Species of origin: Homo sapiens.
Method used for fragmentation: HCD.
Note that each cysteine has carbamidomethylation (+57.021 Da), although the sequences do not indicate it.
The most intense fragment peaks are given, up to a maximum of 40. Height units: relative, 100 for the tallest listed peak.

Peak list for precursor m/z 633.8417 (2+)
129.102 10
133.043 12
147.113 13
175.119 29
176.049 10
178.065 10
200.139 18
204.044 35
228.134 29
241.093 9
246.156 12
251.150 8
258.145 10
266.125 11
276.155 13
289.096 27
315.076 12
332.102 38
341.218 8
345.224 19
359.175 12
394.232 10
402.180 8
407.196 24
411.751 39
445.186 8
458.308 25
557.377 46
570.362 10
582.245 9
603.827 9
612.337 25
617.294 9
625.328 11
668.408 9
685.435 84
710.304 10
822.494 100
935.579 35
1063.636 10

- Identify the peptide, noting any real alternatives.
  (+43.01)-CQLHQVIVAR
Confidence: very high, 99%

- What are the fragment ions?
  175.12 y1+ +R
246.16 y2+ +A
345.22 y3+ +V
458.31 y4+ +I
557.38 y5+ +V
685.44 y6+ +Q
822.49 y7+ +H
411.75 y7++
935.58 y8+ +L
1063.64 y9+ +Q
204.04 b1+ +(+43.01)-C
332.10 b2+ +Q
445.19 b3+ +L
582.25 b4+ +H
710.30 b5+ +Q
668.41 y6-NH3+
315.08 b2-NH3+
176.05 a1+
625.33 prec-NH3++
200.14 internal QV-CO
228.13 internal QV
251.15 internal LH
266.13 internal HQ
341.22 internal QVI
133.04 imm C(cam)

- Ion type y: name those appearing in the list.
  y1, y2, y3, y4, y5, y6, y7, y8 and y9.